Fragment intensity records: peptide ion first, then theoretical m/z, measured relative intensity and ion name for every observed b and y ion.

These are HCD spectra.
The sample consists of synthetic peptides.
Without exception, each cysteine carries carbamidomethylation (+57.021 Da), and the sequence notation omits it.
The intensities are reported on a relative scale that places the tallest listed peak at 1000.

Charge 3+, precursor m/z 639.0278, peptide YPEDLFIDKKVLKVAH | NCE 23
156.077 | 655 "y_1"
227.114 | 68 "y_2"
261.123 | 222 "b_2"
326.182 | 83 "y_3"
390.166 | 92 "b_3"
397.766 | 165 "y_7²⁺"
454.277 | 42 "y_4"
461.813 | 1000 "y_8²⁺"
505.193 | 94 "b_4"
519.327 | 67 "y_9²⁺"
567.361 | 182 "y_5"
575.869 | 79 "y_10²⁺"
625.327 | 319 "b_10²⁺"
649.403 | 218 "y_11²⁺"
666.430 | 226 "y_6"
674.861 | 180 "b_11²⁺"
705.945 | 168 "y_12²⁺"
731.403 | 71 "b_12²⁺"
763.459 | 390 "y_13²⁺"
765.345 | 72 "b_6"
794.525 | 76 "y_7"
795.451 | 62 "b_13²⁺"
827.980 | 920 "y_14²⁺"
844.985 | 75 "b_14²⁺"
876.506 | 799 "y_15²⁺"
880.503 | 294 "b_15²⁺"
993.456 | 336 "b_8"
1121.551 | 57 "b_9"

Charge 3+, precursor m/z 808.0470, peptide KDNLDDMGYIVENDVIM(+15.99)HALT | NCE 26
120.066 | 260 "y_1"
233.150 | 121 "y_2"
244.129 | 35 "b_2"
441.246 | 109 "y_4"
526.721 | 192 "b_9²⁺"
583.263 | 295 "b_10²⁺"
586.283 | 74 "b_5"
588.281 | 130 "y_5"
629.311 | 59 "y_11²⁺"
632.798 | 179 "b_11²⁺"
697.319 | 68 "b_12²⁺"
701.365 | 177 "y_6"
800.433 | 124 "y_7"
811.854 | 201 "b_14²⁺"
832.351 | 132 "b_7"
861.388 | 70 "b_15²⁺"
889.372 | 417 "b_8"
915.460 | 107 "y_8"
1029.503 | 228 "y_9"
1052.435 | 1000 "b_9"
1059.977 | 71 "b_18²⁺"
1095.496 | 564 "b_19²⁺"
1152.038 | 133 "b_20²⁺"
1158.546 | 264 "y_10"
1165.519 | 702 "b_10"
1257.614 | 152 "y_11"
1264.588 | 180 "b_11"

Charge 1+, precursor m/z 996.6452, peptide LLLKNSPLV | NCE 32
227.175 | 891 "b_2"
231.170 | 49 "y_2"
328.223 | 342 "y_3"
340.259 | 280 "b_3"
415.255 | 172 "y_4"
468.354 | 126 "b_4"
529.298 | 41 "y_5"
582.397 | 709 "b_5"
657.393 | 499 "y_6"
669.429 | 1000 "b_6"
766.482 | 76 "b_7"
770.477 | 318 "y_7"
879.566 | 163 "b_8"
883.561 | 46 "y_8"

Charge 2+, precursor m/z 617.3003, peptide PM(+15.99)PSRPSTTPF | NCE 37
166.086 | 44 "y_1"
245.095 | 365 "b_2"
263.139 | 637 "y_2"
293.144 | 4 "b_5²⁺"
364.187 | 29 "y_3"
385.187 | 2 "b_7²⁺"
435.711 | 11 "b_8²⁺"
486.234 | 16 "b_9²⁺"
495.256 | 4 "y_9²⁺"
649.319 | 31 "y_6"
769.366 | 2 "b_7"
805.420 | 19 "y_7"
870.414 | 10 "b_8"
892.452 | 30 "y_8"
989.505 | 1000 "y_9"
1136.541 | 25 "y_10"

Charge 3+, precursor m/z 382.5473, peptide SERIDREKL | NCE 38
132.102 | 575 "y_1"
187.095 | 57 "b_3²⁺"
217.082 | 501 "b_2"
260.197 | 80 "y_2"
373.183 | 631 "b_3"
379.201 | 870 "b_6²⁺"
443.723 | 271 "b_7²⁺"
486.267 | 216 "b_4"
507.770 | 430 "b_8²⁺"
529.801 | 189 "y_8²⁺"
545.341 | 94 "y_4"
601.294 | 1000 "b_5"
660.367 | 343 "y_5"
773.452 | 106 "y_6"

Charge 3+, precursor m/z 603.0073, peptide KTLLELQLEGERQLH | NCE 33
156.077 | 1000 "y_1"
230.150 | 75 "b_2"
269.161 | 78 "y_2"
277.164 | 16 "y_4²⁺"
343.234 | 41 "b_3"
349.726 | 11 "b_6²⁺"
370.196 | 66 "y_6²⁺"
397.219 | 21 "y_3"
413.755 | 9 "b_7²⁺"
434.717 | 33 "y_7²⁺"
456.318 | 31 "b_4"
491.259 | 53 "y_8²⁺"
534.819 | 9 "b_9²⁺"
553.320 | 57 "y_4"
555.289 | 46 "y_9²⁺"
585.361 | 80 "b_5"
611.831 | 116 "y_10²⁺"
676.352 | 141 "y_11²⁺"
682.363 | 30 "y_5"
698.445 | 74 "b_6"
705.901 | 27 "b_12²⁺"
732.894 | 148 "y_12²⁺"
739.385 | 268 "y_6"
769.930 | 49 "b_13²⁺"
789.436 | 134 "y_13²⁺"
826.503 | 75 "b_7"
839.960 | 111 "y_14²⁺"
868.427 | 240 "y_7"
939.587 | 18 "b_8"
981.511 | 187 "y_8"
1109.570 | 91 "y_9"
1222.654 | 54 "y_10"
1351.696 | 29 "y_11"

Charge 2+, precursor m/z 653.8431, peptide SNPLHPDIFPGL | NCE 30
132.102 | 42 "y_1"
189.123 | 26 "y_2"
202.082 | 54 "b_2"
286.176 | 1000 "y_3"
299.135 | 18 "b_3"
412.219 | 39 "b_4"
433.245 | 64 "y_4"
511.259 | 11 "b_9²⁺"
549.278 | 253 "b_5"
559.785 | 12 "b_10²⁺"
588.296 | 6 "b_11²⁺"
646.331 | 7 "b_6"
761.358 | 36 "b_7"
874.442 | 140 "b_8"
895.467 | 8 "y_8"
1021.510 | 398 "b_9"
1105.604 | 48 "y_10"
1175.584 | 27 "b_11"

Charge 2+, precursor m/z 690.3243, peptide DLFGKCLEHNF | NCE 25
166.086 | 54 "y_1"
229.118 | 284 "b_2"
280.129 | 218 "y_2"
376.187 | 100 "b_3"
417.188 | 282 "y_3"
433.208 | 64 "b_4"
474.224 | 43 "y_7²⁺"
502.735 | 200 "y_8²⁺"
546.231 | 107 "y_4"
550.763 | 448 "b_9²⁺"
561.303 | 37 "b_5"
576.269 | 856 "y_9²⁺"
607.785 | 1000 "b_10²⁺"
632.811 | 290 "y_10²⁺"
659.315 | 72 "y_5"
721.334 | 52 "b_6"
819.345 | 225 "y_6"
834.418 | 69 "b_7"
947.440 | 64 "y_7"
963.460 | 215 "b_8"
1004.462 | 292 "y_8"
1100.519 | 142 "b_9"
1151.530 | 143 "y_9"

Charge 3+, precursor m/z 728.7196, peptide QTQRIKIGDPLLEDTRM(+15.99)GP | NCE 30
116.071 | 79 "y_1"
173.092 | 46 "y_2"
230.114 | 114 "b_2"
320.127 | 27 "y_3"
358.172 | 13 "b_3"
378.230 | 41 "b_6²⁺"
434.772 | 154 "b_7²⁺"
463.283 | 54 "b_8²⁺"
467.719 | 26 "y_8²⁺"
476.229 | 40 "y_4"
514.273 | 75 "b_4"
520.796 | 1000 "b_9²⁺"
569.322 | 72 "b_10²⁺"
572.787 | 535 "y_10²⁺"
577.276 | 357 "y_5"
625.864 | 274 "b_11²⁺"
627.357 | 126 "b_5"
630.300 | 18 "y_11²⁺"
682.406 | 158 "b_12²⁺"
692.303 | 302 "y_6"
715.353 | 27 "y_13²⁺"
746.928 | 77 "b_13²⁺"
755.452 | 129 "b_6"
804.441 | 141 "b_14²⁺"
821.346 | 548 "y_7"
868.536 | 47 "b_7"
925.558 | 36 "b_8"
933.016 | 23 "b_16²⁺"
934.430 | 497 "y_8"
1006.533 | 24 "b_17²⁺"
1040.585 | 434 "b_9"
1047.514 | 98 "y_9"
1144.567 | 388 "y_10"
1316.615 | 50 "y_12"

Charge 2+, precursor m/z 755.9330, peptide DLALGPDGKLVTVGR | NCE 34
175.119 | 141 "y_1"
229.118 | 873 "b_2"
232.140 | 93 "y_2"
300.155 | 1000 "b_3"
331.209 | 59 "y_3"
386.756 | 6 "y_7²⁺"
413.239 | 48 "b_4"
415.266 | 50 "y_8²⁺"
432.257 | 223 "y_4"
470.261 | 42 "b_5"
472.780 | 24 "y_9²⁺"
521.306 | 312 "y_10²⁺"
531.325 | 199 "y_5"
540.308 | 8 "b_11²⁺"
549.817 | 819 "y_11²⁺"
606.359 | 407 "y_12²⁺"
641.878 | 318 "y_13²⁺"
644.409 | 292 "y_6"
682.341 | 6 "b_7"
698.420 | 72 "y_14²⁺"
772.504 | 60 "y_7"
829.525 | 319 "y_8"
944.552 | 79 "y_9"
980.541 | 22 "b_10"
1041.605 | 393 "y_10"
1079.609 | 16 "b_11"
1098.627 | 673 "y_11"
1211.711 | 117 "y_12"
1282.748 | 38 "y_13"

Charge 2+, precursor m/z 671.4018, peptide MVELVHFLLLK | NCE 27
147.113 | 287 "y_1"
231.116 | 592 "b_2"
260.197 | 207 "y_2"
360.159 | 594 "b_3"
373.281 | 149 "y_3"
385.750 | 67 "y_6²⁺"
435.284 | 20 "y_7²⁺"
473.243 | 376 "b_4"
485.265 | 19 "b_8²⁺"
486.365 | 99 "y_4"
491.826 | 131 "y_8²⁺"
541.807 | 16 "b_9²⁺"
556.347 | 705 "y_9²⁺"
572.311 | 121 "b_5"
605.882 | 386 "y_10²⁺"
633.433 | 239 "y_5"
709.370 | 136 "b_6"
770.492 | 854 "y_6"
856.439 | 123 "b_7"
869.561 | 626 "y_7"
969.523 | 214 "b_8"
982.645 | 376 "y_8"
1082.607 | 375 "b_9"
1111.687 | 1000 "y_9"
1195.691 | 211 "b_10"
1210.756 | 120 "y_10"

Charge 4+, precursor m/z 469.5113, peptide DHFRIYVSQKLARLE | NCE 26
148.060 | 271 "y_1"
253.093 | 182 "b_2"
278.635 | 71 "b_4²⁺"
301.187 | 233 "y_5²⁺"
335.177 | 45 "b_5²⁺"
365.235 | 85 "y_6²⁺"
416.709 | 138 "b_6²⁺"
417.246 | 57 "y_3"
425.560 | 53 "b_10³⁺"
463.254 | 274 "b_11³⁺"
466.243 | 181 "b_7²⁺"
472.780 | 82 "y_8²⁺"
488.283 | 1000 "y_4"
492.628 | 109 "y_12³⁺"
509.759 | 186 "b_8²⁺"
522.314 | 108 "y_9²⁺"
541.651 | 981 "y_13³⁺"
556.263 | 39 "b_4"
573.788 | 126 "b_9²⁺"
587.337 | 115 "y_14³⁺"
601.367 | 777 "y_5"
603.846 | 74 "y_10²⁺"
637.836 | 109 "b_10²⁺"
660.388 | 25 "y_11²⁺"
669.347 | 45 "b_5"
729.462 | 96 "y_6"
832.410 | 49 "b_6"
931.478 | 59 "b_7"
1018.510 | 26 "b_8"
1146.569 | 36 "b_9"